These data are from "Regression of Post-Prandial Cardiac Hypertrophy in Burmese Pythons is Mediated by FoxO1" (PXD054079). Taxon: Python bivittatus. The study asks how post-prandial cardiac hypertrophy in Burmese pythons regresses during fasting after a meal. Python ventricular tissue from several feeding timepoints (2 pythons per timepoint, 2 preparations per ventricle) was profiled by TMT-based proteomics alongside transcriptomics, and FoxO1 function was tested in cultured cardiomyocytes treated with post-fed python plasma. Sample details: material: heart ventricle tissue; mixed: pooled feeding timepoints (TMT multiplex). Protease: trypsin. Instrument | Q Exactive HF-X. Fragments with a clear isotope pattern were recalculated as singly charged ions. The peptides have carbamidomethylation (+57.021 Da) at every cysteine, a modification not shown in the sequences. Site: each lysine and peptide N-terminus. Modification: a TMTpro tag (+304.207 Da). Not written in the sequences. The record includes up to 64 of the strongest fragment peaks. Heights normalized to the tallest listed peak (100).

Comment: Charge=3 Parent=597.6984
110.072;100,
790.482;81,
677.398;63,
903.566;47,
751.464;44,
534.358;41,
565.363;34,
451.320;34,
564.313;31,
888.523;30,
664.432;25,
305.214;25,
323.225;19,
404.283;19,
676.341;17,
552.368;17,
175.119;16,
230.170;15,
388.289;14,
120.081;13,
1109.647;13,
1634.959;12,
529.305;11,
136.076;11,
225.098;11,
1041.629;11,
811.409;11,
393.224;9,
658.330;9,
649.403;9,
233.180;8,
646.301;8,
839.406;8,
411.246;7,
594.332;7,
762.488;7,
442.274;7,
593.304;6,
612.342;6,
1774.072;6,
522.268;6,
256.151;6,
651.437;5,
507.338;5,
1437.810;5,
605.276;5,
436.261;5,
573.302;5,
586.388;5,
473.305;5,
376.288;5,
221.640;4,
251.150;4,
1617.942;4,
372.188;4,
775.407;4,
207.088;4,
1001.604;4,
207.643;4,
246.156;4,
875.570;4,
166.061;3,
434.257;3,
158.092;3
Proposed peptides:
1. VCLLIHSVNK 99%
Modified residues: only the fixed ones | Chemical formula: C68[13C]14H141N17[15N]4O20S | Bond coverage: 9 of 9 | Protein match: Myotilin isoform X1 (MYOT, A0A9F2NW81) | Observed mass: 1790.073 Da | Order taken from the database: none
Marked peaks: Imm-H at 110.072; int. HS-H2O at 207.088; int. HS at 225.098; int. IH at 251.150; intact tag at 305.214; a1 at 376.288; b1 at 404.283; y1 at 451.320; b2 at 564.313; y2 at 565.363; a3 at 649.403; y3 at 664.432; b3 at 677.398; y4 at 751.464; a4 at 762.488; b4 at 790.482; a5 at 875.570; y5 at 888.523; b5 at 903.566; y6 at 1001.604; b7-H2O at 1109.647